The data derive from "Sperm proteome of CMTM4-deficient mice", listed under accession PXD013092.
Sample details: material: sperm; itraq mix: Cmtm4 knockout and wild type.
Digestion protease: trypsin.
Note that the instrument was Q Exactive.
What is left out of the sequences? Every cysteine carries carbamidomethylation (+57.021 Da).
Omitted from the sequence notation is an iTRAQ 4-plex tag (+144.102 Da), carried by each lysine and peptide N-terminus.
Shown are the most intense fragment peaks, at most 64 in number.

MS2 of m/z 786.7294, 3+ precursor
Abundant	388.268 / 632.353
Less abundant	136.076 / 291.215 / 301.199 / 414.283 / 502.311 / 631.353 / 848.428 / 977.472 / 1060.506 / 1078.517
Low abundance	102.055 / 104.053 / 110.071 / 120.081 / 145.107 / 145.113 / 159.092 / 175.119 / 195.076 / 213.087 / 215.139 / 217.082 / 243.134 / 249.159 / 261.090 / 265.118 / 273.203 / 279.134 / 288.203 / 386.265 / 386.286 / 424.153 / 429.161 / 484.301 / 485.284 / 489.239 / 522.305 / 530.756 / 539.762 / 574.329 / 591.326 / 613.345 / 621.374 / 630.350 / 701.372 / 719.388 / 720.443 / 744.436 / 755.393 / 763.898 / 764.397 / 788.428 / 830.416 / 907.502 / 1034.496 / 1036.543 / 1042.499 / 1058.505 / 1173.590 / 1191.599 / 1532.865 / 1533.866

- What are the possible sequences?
  - GVIW(diox)SEETLMEYLENPK | 90%

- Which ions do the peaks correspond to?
  m/z 291.22: y(1)
m/z 388.27: y(2)
m/z 502.31: y(3)
m/z 631.35: y(4)
m/z 744.44: y(5)
m/z 907.50: y(6)
m/z 1036.54: y(7)
m/z 301.20: b(2)
m/z 414.28: b(3)
m/z 632.35: b(4)
m/z 719.39: b(5)
m/z 848.43: b(6)
m/z 977.47: b(7)
m/z 1078.52: b(8)
m/z 1191.60: b(9)
m/z 484.30: y(3)-H2O
m/z 485.28: y(3)-NH3
m/z 613.35: y(4)-H2O
m/z 701.37: b(5)-H2O
m/z 830.42: b(6)-H2O
m/z 1060.51: b(8)-H2O
m/z 1173.59: b(9)-H2O
m/z 273.20: a(2)
m/z 386.29: a(3)
m/z 215.14: int. TL
m/z 217.08: int. SE
m/z 243.13: int. LE
m/z 261.09: int. ME
m/z 424.15: int. MEY
m/z 102.06: imm(E)
m/z 104.05: imm(M)
m/z 136.08: imm(Y)
m/z 159.09: imm(W)

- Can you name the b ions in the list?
  b2, b3, b4, b5, b6, b7, b8 and b9.

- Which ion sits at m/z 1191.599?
  The signal at m/z 1191.599 corresponds to b(9), namely the first 9 residues (GVIWSEETL), charge 1+.

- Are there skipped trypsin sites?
  No.

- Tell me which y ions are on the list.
  y1, y2, y3, y4, y5, y6 and y7.